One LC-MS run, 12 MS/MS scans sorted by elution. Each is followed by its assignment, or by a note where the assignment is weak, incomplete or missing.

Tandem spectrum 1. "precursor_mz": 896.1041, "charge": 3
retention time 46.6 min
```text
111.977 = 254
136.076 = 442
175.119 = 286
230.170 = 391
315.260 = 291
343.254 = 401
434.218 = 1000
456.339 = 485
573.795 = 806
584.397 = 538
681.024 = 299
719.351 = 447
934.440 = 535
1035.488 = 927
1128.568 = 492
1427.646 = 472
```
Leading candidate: [TMT6plex]-ILQSC[Carbamidomethyl]GGNSIGAYTTSQGIDC[Carbamidomethyl]VR
ID confidence: fairly high, 90%
Not ruled out: none in contention
Precursor error: -5.5 ppm | Intensity explained: 83% | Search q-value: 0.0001
Annotation:
y3 434.22
y9 1035.49
b3 584.40
y8 934.44
b9-H2O 1128.57
b2 456.34
y13 1427.65
y6 719.35
Imm-Y 136.08
b1 343.25
tag ion 230.17
a1 315.26
y1 175.12

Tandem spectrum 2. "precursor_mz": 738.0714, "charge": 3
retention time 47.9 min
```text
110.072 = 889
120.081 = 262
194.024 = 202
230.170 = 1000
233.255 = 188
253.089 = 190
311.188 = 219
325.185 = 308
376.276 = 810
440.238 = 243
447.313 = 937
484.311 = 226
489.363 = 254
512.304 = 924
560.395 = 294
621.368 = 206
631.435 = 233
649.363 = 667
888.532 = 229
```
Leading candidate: [TMT6plex]-APGGHFTNAEIEQALAK[TMT6plex]
ID confidence: fairly high, 90%
Not ruled out: none in contention
Precursor error: -5.9 ppm | Intensity explained: 87% | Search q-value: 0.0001
Annotation:
tag ion 230.17
y2 447.31
b4 512.30
Imm-H 110.07
y1 376.28
b5 649.36
b5^2 325.19
y3 560.40
Imm-F 120.08
b7-H2O^2 440.24
y4 631.44
y6 888.53
a4 484.31
a5 621.37

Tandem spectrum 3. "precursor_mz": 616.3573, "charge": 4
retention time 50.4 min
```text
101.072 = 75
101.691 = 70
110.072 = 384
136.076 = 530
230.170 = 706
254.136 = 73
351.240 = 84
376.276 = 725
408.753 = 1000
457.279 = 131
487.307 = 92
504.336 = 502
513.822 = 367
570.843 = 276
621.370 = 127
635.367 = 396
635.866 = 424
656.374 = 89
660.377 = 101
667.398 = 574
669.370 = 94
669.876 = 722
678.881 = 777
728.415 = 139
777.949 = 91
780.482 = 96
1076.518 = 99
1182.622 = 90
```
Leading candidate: [TMT6plex]-NK[TMT6plex]DPLNESVVQLYQK[TMT6plex]
ID confidence: high, 99%
Not ruled out: none in contention
Precursor error: -6.0 ppm | Intensity explained: 87% | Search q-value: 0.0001
Annotation:
b3^2 408.75
b8^2 678.88
y1 376.28
b8-H2O^2 669.88
tag ion 230.17
y3 667.40
Imm-Y 136.08
y2 504.34
b7^2+i 635.87
b7^2 635.37
b5^2 513.82
b6^2 570.84
b9^2 728.42
b4^2 457.28
y4 780.48
y2-NH3 487.31
b10^2 777.95
b2^2 351.24
Imm-Q 101.07

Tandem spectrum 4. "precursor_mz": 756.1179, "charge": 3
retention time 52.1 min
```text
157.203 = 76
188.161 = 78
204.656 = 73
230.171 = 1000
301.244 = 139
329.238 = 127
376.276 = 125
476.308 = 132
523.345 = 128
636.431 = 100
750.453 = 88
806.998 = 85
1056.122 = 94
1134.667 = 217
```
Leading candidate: [TMT6plex]-VFQGNK[TMT6plex]PSNSIIFK[TMT6plex]
ID confidence: fairly high, 85%
Not ruled out: none in contention
Precursor error: -6.0 ppm | Intensity explained: 84% | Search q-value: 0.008
Annotation:
tag ion 230.17
y8 1134.67
a1 301.24
b2 476.31
y2 523.35
b1 329.24
y1 376.28
y3 636.43
precursor-NH3^3 750.45

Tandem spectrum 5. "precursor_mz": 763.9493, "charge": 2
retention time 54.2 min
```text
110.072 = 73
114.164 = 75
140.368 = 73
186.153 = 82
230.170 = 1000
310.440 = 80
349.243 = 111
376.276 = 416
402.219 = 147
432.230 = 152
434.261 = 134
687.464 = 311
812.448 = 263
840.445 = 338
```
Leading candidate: [TMT6plex]-FGVSGYPTLK[TMT6plex]
ID confidence: fairly high, 90%
Not ruled out: none in contention
Precursor error: -4.6 ppm | Intensity explained: 79% | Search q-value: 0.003
Annotation:
tag ion 230.17
y1 376.28
b6 840.45
y4 687.46
a6 812.45
b2 434.26
a1 349.24

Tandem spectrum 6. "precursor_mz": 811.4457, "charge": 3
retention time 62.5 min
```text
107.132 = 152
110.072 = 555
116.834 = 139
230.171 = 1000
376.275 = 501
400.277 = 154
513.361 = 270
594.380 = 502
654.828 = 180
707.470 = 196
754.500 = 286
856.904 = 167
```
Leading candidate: [TMT6plex]-VALLQYGDENQHQLAFK[TMT6plex]
ID confidence: fairly high, 90%
Not ruled out: none in contention
Precursor error: -4.6 ppm | Intensity explained: 84% | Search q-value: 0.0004
Annotation:
tag ion 230.17
Imm-H 110.07
y3 594.38
y1 376.28
b5 754.50
b3 513.36
y4 707.47
b2 400.28

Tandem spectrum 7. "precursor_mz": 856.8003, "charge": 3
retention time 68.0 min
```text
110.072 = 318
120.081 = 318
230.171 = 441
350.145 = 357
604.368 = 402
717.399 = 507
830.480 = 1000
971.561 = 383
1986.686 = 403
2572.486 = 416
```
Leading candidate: [TMT6plex]-ISGETIFVTAPHDATAGIIGVNR
ID confidence: low, 60%
Not ruled out: none in contention
Annotation:
b6 830.48
b5 717.40
tag ion 230.17
y10 971.56
internal-PHD 350.15
Imm-H 110.07
Imm-F 120.08

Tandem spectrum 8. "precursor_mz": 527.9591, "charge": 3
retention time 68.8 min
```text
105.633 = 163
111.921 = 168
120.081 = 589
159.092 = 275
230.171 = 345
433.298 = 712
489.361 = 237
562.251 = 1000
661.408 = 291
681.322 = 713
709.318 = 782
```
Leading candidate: [TMT6plex]-GDC[Carbamidomethyl]FIVDLGK[TMT6plex]
ID confidence: fairly high, 90%
Not ruled out: none in contention
Precursor error: -5.3 ppm | Intensity explained: 84% | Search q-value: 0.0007
Annotation:
b3 562.25
b4 709.32
a4 681.32
y2 433.30
Imm-F 120.08
tag ion 230.17
y4 661.41

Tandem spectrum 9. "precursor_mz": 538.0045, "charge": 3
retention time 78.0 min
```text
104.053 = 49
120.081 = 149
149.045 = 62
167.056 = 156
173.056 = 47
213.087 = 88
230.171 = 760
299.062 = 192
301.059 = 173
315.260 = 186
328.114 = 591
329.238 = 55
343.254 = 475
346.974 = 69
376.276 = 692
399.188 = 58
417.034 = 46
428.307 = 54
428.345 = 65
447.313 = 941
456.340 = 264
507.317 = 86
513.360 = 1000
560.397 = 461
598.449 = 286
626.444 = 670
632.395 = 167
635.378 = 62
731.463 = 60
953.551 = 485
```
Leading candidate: [TMT6plex]-LIGIPDDVIAK[TMT6plex]
ID confidence: high, 99%
Not ruled out: none in contention
Precursor error: -6.0 ppm | Intensity explained: 83% | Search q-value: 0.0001
Annotation:
b3 513.36
y2 447.31
tag ion 230.17
y1 376.28
b4 626.44
internal-PDD 328.11
b7 953.55
b1 343.25
y3 560.40
a4 598.45
b2 456.34
a1 315.26
internal-PD 213.09
a2 428.35
y10^2 635.38

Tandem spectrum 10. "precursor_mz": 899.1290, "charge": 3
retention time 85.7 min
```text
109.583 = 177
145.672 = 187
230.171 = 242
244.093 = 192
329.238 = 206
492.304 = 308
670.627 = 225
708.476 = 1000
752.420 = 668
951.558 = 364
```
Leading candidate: [TMT6plex]-VYPYIETC[Carbamidomethyl]SDSSINEPPLILR
ID confidence: fairly high, 90%
Not ruled out: none in contention
Precursor error: -4.7 ppm | Intensity explained: 83% | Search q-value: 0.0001
Annotation:
y6 708.48
b4 752.42
y8 951.56
b2 492.30
tag ion 230.17
b1 329.24
internal-NE 244.09

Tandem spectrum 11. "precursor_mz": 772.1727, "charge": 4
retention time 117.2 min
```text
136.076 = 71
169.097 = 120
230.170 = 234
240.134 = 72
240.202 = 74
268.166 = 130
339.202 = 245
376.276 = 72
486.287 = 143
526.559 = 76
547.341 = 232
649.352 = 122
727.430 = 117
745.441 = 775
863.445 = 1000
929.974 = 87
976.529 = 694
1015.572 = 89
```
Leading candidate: [TMT6plex]-QQYVDLISSLVGAEAPAVAAQPTGGGK[TMT6plex]
ID confidence: fairly high, 90%
Not ruled out: none in contention
Precursor error: -7.9 ppm | Intensity explained: 95% | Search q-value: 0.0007
Annotation:
b5 863.45
y6 745.44
b6 976.53
internal-APAV 339.20
tag ion 230.17
y4 547.34
b2 486.29
internal-PAV 268.17
b3 649.35
internal-AP 169.10
y6-H2O 727.43
y9 1015.57
y1 376.28
internal-APA 240.13
Imm-Y 136.08

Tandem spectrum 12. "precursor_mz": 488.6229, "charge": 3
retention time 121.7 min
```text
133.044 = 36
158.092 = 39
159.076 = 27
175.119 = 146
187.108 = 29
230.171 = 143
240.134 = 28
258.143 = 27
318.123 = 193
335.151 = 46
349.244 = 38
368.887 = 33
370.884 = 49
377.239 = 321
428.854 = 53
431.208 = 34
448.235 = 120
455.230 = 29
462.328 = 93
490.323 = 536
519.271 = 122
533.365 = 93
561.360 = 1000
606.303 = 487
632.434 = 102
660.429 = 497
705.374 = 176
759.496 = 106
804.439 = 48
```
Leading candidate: [TMT6plex]-FLAVVVSALC[Carbamidomethyl]R
ID confidence: high, 99%
Not ruled out: none in contention
Precursor error: -4.4 ppm | Intensity explained: 96% | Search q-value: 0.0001
Annotation:
b3 561.36
b2 490.32
b4 660.43
y5 606.30
b1 377.24
y2-NH3 318.12
y6 705.37
y1 175.12
tag ion 230.17
y4 519.27
y3 448.24
b5 759.50
a4 632.43
a3 533.37
a2 462.33
y7 804.44
y2 335.15
y1-NH3 158.09
a1 349.24
Imm-C(cam) 133.04
y3-NH3 431.21
internal-VS 187.11
internal-VSA-H2O 240.13
internal-SA 159.08
internal-VSA 258.14

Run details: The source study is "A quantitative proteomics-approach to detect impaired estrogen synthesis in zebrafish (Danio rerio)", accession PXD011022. Sample organism: Danio rerio. Protease: trypsin. Recorded on Q Exactive.